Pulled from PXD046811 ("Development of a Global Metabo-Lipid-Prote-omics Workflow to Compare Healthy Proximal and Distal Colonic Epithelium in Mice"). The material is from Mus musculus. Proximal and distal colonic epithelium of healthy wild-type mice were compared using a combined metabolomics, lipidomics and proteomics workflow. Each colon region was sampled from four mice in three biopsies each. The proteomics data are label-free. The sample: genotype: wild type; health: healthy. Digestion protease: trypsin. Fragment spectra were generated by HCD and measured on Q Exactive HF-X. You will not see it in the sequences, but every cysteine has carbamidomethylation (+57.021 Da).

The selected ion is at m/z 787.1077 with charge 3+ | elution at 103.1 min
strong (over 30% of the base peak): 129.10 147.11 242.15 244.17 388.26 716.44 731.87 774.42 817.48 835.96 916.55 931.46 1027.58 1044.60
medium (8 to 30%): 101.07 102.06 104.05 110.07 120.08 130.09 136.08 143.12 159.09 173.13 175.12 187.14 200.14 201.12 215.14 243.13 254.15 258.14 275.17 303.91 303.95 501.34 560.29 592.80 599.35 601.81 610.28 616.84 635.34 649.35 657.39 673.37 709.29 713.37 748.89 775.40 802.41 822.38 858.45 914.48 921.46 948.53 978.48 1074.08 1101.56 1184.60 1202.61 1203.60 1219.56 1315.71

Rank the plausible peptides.
#1 KCLSALEELGTLQVTSQILQK [90%]

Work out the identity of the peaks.
y1	147.11
y2	275.17
y3	388.26
y4	501.34
y6	716.44
y7	817.48
y8	916.55
y9	1044.60
b5	560.29
b6	673.37
b7	802.41
b8	931.46
b10	1101.56
b11	1202.61
b11 2+	601.81
b12	1315.71
y1-H2O	129.10
y1-NH3	130.09
y2-NH3	258.14
y9-NH3	1027.58
b11-H2O	1184.60
b11-H2O 2+	592.80
b12-H2O 2+	649.35
b13-H2O 2+	713.37
b17-NH3 2+	921.46
a7	774.42
internal LS-CO	173.13
internal TL-CO	187.14
internal LS	201.12
internal TL	215.14
internal LQ	242.15
internal LE	243.13
Imm-Q	101.07
Imm-E	102.06

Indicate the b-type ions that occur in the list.
b5, b6, b7, b8, b10, b11 and b12.

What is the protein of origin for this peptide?
Hepatoma-derived growth factor-related protein 2 (Hdgfl2, Q3UMU9), residues 491 to 511.

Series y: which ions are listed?
y1, y2, y3, y4, y6, y7, y8 and y9.